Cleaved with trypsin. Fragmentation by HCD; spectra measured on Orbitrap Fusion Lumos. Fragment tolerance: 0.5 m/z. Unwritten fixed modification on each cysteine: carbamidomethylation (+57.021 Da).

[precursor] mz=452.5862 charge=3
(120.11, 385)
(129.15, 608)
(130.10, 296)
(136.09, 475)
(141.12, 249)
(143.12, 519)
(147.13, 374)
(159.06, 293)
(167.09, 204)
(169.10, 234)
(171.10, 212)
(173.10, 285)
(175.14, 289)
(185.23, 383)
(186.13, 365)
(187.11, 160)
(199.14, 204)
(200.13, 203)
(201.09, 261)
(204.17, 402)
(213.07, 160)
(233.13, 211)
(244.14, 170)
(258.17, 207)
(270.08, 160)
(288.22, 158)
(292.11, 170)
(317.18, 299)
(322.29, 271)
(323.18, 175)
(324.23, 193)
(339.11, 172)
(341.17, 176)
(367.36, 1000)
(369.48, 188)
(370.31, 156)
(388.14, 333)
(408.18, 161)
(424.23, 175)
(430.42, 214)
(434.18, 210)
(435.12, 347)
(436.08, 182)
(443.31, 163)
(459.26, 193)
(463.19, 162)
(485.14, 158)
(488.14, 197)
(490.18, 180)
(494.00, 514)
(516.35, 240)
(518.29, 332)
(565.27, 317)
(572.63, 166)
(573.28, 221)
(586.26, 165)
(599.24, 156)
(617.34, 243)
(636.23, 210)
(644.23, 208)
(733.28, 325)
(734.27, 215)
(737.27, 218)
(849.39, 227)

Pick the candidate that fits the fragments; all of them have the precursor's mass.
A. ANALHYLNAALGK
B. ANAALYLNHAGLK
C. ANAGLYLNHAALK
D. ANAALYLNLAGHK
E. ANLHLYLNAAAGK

A, that is, ANALHYLNAALGK.

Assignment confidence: 99%
Ions assigned: {"367.36": "y_10 3+", "129.15": "y_1-H2O", "494.00": "y_9 2+", "136.09": "Y immonium", "204.17": "y_2", "147.13": "y_1", "388.14": "y_4", "317.18": "y_3", "169.10": "b_2-NH3", "573.28": "y_6", "459.26": "y_5"}